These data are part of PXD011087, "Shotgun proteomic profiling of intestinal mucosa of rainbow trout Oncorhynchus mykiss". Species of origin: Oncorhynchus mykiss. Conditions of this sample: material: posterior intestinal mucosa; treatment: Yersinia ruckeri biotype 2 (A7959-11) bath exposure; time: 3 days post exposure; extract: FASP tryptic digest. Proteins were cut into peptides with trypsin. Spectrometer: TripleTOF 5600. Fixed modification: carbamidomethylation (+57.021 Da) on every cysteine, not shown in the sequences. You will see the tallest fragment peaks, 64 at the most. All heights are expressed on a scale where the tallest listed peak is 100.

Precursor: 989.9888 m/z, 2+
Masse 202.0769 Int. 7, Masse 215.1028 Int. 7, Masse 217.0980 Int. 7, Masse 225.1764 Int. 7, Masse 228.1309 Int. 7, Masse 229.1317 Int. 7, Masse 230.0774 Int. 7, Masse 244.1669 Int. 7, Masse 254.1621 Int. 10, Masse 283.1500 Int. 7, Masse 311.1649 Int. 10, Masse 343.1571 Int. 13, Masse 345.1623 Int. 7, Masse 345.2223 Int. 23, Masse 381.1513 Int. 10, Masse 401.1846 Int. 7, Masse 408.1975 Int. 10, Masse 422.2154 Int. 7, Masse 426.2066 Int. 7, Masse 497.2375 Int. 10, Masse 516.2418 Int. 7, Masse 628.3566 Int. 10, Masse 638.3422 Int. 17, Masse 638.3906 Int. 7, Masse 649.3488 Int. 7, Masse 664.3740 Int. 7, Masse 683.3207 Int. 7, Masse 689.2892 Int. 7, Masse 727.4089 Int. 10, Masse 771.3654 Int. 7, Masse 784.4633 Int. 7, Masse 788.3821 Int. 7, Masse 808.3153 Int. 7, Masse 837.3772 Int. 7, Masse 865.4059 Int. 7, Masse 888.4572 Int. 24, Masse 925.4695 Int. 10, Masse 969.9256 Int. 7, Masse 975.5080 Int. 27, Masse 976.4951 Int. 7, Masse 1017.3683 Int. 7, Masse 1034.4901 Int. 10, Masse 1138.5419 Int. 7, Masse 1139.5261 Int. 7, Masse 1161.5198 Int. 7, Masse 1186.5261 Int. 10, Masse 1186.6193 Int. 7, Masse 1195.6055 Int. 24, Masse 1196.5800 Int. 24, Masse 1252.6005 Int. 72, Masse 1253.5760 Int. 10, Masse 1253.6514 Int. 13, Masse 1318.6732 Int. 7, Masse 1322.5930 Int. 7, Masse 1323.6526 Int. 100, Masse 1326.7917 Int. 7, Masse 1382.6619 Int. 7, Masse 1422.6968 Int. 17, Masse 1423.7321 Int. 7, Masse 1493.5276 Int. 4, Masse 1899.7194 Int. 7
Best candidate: LGLGTDVAGGYSPSMLDAVR - 90%
Explained intensity: 42%
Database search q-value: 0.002
Order not fixed by the main ion series: L1-D6, P13-D17, A18-R20
Matched peaks: 1323.6526 = y(13), 1252.6005 = y(12), 975.5080 = y(9), 888.4572 = y(8), 345.2223 = y(3), 1422.6968 = y(14), 638.3422 = b(7)-H2O, 727.4089 = b(8), 215.1028 = int DV, 1138.5419 = y(10)